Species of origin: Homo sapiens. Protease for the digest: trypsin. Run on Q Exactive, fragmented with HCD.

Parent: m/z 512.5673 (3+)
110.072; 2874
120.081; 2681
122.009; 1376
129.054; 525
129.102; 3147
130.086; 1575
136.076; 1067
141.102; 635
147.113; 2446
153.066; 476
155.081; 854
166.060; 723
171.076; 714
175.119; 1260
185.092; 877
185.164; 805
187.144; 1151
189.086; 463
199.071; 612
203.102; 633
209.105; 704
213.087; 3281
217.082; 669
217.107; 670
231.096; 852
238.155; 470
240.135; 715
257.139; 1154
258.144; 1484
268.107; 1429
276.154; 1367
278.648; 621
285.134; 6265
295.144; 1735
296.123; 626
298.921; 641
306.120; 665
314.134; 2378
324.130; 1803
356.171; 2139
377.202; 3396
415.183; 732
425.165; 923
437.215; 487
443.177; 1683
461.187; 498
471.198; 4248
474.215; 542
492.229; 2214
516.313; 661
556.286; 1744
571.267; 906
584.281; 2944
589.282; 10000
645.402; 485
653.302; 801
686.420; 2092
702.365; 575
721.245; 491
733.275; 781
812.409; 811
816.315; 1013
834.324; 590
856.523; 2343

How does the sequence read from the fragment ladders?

Given a precursor m/z of 512.5673 and a charge of 3+, the neutral mass equals 1534.680 Da.

y series, C-terminal residue first, counted from water plus a proton (19.018):
y1 147.113: +128.095 = K
y2 276.154: +129.041 = E
y3 377.202: +101.048 = T
y4 492.229: +115.027 = D
y5 589.282: +97.053 = P
y6 702.365: +113.083 = L/I
Remaining mass between the last y ion and MH+: 833.32 = unidentified residues

Here is the b series, read from the N-terminus and starting from a proton (1.007):
b2 285.134: +284.127 = a mass that would fit F + H
b3 356.171: +71.037 = A
b4 471.198: +115.027 = D
b5 584.281: +113.083 = L/I
b6 733.275: +148.994 = C(+45.99)
b7 834.324: +101.049 = T

Combined: [gap 284.127]ADLC[Methylthio]TLPDTEK. These steps give only the mass of each gap. Each L may be isoleucine.

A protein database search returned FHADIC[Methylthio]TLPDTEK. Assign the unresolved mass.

FH weighs 284.127, for the gap of 284.127.
The peptide's calculated mass is 1534.680 Da.

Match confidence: firm
Interpreted peaks:
110.07  immonium H
120.08  immonium F
129.10  y1-H2O
130.09  y1-NH3
147.11  y1
185.09  int PD-CO
189.09  int DT-CO
199.07  int DT-H2O
203.10  int TE-CO
209.11  int HA
213.09  int PD
217.08  int DT
231.10  int TE
257.14  a2
258.14  y2-H2O
276.15  y2
285.13  b2
295.14  y5(2+)
296.12  int PDT-H2O
314.13  int PDT
324.13  int HAD
356.17  b3
377.20  y3
437.22  int HADI
443.18  int PDTE
461.19  int C[Methylthio]TLP
471.20  b4
474.22  y4-H2O
492.23  y4
556.29  a5
571.27  y5-H2O
584.28  b5
589.28  y5
702.37  y6
733.28  b6
816.32  b7-H2O
834.32  b7